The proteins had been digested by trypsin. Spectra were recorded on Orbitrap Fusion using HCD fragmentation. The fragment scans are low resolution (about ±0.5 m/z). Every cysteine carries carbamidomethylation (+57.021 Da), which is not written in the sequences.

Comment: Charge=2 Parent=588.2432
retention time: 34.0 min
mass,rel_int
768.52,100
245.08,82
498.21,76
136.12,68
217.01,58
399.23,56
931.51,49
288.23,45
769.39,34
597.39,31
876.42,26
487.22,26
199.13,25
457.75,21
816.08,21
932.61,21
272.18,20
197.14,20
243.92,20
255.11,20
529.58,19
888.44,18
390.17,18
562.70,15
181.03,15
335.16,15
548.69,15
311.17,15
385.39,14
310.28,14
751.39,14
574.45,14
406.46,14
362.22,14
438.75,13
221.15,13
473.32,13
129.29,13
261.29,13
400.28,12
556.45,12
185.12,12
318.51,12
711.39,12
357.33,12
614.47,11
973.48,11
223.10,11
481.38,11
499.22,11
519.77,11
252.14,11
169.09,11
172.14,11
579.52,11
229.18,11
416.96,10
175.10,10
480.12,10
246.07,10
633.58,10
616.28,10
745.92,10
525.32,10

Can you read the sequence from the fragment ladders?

Given a precursor m/z of 588.2432 and a charge of 2+, the neutral mass equals 1174.472 Da.

Series: y; read from: C-terminus; start: water plus a proton (19.018):
y1 175.10: +156.08 = R
y2 335.16: +160.06 = C(+57.02)
y3 498.21: +163.05 = Y
y4 597.39: +99.18 = V
y5 711.39: +114.00 = N
y6 768.52: +57.13 = G
y7 931.51: +162.99 = Y
Remaining mass between the last y ion and MH+: 243.97 = a gap that fits D + E, or F + P, or L/I + M, or M(+15.99) + P (order open)

Putting the steps together: {243.97}YGNVYCR. This is not a full sequence.

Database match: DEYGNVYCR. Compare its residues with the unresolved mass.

243.97 = DE (calculated 244.070)
Peptide mass: 1174.471 Da (calculated).

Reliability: 0.99
Fragment ions: 768.52 = y6, 245.08 = b2, 498.21 = y3, 136.12 = imm(Y), 217.01 = a2, 931.51 = y7, 769.39 = y6 13C, 597.39 = y4, 932.61 = y7 13C, 390.17 = b3-H2O, 335.16 = y2, 751.39 = y6-NH3, 711.39 = y5, 499.22 = y3 13C, 579.52 = parent-H2O(2+), 175.10 = y1